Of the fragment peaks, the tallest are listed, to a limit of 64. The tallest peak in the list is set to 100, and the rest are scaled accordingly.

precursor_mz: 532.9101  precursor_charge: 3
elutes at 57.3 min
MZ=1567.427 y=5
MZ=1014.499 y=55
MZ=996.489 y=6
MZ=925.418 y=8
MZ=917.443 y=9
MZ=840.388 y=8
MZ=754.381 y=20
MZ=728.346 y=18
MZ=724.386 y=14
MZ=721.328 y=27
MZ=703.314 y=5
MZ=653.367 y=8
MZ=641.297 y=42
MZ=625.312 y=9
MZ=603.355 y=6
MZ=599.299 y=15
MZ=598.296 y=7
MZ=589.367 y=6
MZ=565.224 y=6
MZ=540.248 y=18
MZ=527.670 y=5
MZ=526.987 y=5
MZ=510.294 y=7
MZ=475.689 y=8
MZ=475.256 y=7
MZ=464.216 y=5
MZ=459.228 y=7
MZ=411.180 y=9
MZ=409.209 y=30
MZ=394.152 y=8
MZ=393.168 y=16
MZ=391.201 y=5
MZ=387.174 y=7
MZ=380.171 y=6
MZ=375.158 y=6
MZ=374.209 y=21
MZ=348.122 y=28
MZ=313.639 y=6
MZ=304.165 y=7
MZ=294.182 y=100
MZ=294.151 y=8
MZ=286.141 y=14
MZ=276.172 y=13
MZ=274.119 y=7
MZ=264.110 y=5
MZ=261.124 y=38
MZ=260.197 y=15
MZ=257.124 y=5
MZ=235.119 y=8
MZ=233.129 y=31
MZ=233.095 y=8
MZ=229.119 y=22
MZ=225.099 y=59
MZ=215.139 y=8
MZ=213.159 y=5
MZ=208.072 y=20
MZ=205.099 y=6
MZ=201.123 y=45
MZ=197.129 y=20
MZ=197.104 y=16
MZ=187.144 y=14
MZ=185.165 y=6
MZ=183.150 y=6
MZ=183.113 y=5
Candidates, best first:
- GDWSHPYLTMDFK, probability 99%
Error: +0.4 ppm; Neutral mass: 1595.708 Da; Termini: one end was not made by the enzyme
Peak identities:
294.182	y2
1014.499	y8
641.297	y5
409.209	y3
348.122	internal TMD
721.328	internal PYLTMD
374.209	internal PYL
754.381	y6
540.248	y4
393.168	internal WSH-H2O
276.172	y2-H2O
917.443	y7
411.180	internal WSH
475.256	internal PYLT
459.228	y7++
996.489	y8-H2O
391.201	y3-H2O

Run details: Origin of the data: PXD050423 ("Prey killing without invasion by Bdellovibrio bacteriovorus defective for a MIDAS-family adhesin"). Experimental condition: organism: Escherichia coli prey with Bdellovibrio bacteriovorus predator; strain: B. bacteriovorus HD100 Δbd0875 on E. coli S17-1; material: empty bdelloplasts enriched by Percoll gradient; genotype: predator deletion of bd0875 (MIDAS adhesin). The enzyme used for digestion was trypsin. Spectra from Q Exactive, fragmentation method HCD.